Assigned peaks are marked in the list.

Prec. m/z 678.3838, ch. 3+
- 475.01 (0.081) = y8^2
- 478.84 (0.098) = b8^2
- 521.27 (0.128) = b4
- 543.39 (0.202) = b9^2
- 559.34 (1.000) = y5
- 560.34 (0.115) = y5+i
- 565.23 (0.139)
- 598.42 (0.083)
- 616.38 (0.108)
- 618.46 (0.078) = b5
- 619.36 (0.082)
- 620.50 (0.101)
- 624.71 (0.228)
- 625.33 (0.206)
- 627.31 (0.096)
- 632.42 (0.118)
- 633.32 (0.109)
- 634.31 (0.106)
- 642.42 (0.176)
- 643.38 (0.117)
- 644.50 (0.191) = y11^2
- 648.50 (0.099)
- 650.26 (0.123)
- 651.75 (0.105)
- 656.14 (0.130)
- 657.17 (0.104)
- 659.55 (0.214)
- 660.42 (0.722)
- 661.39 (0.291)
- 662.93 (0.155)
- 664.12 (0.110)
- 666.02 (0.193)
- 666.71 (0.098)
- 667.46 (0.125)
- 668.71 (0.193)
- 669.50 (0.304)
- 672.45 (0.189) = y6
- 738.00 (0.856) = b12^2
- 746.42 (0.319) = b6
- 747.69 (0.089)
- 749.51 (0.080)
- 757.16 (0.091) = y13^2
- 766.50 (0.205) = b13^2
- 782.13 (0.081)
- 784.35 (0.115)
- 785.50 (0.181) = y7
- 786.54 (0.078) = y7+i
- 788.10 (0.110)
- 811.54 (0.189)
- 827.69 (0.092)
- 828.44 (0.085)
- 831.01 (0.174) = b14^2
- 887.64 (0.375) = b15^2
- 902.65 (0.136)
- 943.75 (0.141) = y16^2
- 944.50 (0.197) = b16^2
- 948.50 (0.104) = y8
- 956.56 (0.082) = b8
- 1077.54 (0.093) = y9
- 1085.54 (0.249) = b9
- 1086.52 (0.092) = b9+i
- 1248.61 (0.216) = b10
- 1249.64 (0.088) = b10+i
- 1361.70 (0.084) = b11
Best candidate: FPYIPQPLEYILGEILK
Est. probability: 0.99
Modified residues: none; Molecular formula: C101H153N19O25; Error: +0.5 ppm; Backbone bonds with an ion: 13 of 16; Neutral mass: 2032.130 Da; Residues the ladder does not order: P2-I4, P7-L8

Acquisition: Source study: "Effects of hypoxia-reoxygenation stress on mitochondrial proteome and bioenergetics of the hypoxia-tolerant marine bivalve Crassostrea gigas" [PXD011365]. Taxonomy: Magallana gigas. The sample: material: gill mitochondria; extract: phosphoprotein-enriched mitochondrial proteins. The proteins underwent trypsin digestion. The fragment scans are low resolution (about ±0.5 m/z).